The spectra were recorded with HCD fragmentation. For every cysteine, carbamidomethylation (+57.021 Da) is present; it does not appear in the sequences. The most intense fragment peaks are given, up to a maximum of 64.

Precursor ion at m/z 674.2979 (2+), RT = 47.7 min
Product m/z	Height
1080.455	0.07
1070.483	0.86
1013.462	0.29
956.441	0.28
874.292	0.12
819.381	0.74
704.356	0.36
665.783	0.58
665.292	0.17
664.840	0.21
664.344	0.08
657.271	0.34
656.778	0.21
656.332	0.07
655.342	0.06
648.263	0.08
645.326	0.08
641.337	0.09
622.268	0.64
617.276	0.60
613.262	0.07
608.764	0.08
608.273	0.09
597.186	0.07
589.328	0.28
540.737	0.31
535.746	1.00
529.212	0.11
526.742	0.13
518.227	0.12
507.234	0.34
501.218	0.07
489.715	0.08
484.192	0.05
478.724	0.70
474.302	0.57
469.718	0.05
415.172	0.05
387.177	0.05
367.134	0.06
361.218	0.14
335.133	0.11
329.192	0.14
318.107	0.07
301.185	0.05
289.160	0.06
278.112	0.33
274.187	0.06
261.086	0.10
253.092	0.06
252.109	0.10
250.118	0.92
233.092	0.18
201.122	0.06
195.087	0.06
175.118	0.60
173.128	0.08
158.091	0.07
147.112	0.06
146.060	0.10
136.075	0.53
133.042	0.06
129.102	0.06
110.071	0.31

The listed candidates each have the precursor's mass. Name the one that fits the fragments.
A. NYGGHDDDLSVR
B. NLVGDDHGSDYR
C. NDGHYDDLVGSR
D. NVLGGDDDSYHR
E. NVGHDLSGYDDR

A fits best. b and y ions matched in the spectrum: 18 for A, 2 for B, 2 for C, 2 for D and 2 for E.

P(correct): 99%
Ion assignments: 110.071 -> immonium H | 136.075 -> immonium Y | 158.091 -> y1-NH3 | 173.128 -> internal LS-CO | 175.118 -> y1 | 195.087 -> internal GH | 201.122 -> internal LS | 250.118 -> a2 | 252.109 -> internal GGH | 253.092 -> internal HD | 261.086 -> b2-NH3 | 274.187 -> y2 | 278.112 -> b2 | 318.107 -> b3-NH3 | 335.133 -> b3 | 361.218 -> y3 | 367.134 -> internal GGHD | 415.172 -> internal YGGH | 469.718 -> y8-H2O(2+) | 474.302 -> y4 | 478.724 -> y8(2+) | 501.218 -> a5 | 507.234 -> y9(2+) | 526.742 -> y10-H2O(2+) | 529.212 -> b5 | 535.746 -> y10(2+) | 589.328 -> y5 | 608.273 -> y11-H2O(2+) | 608.764 -> y11-NH3(2+) | 617.276 -> y11(2+) | 665.292 -> precursor-H2O(2+) | 665.783 -> precursor-NH3(2+) | 704.356 -> y6 | 819.381 -> y7 | 874.292 -> b8 | 956.441 -> y8 | 1013.462 -> y9 | 1070.483 -> y10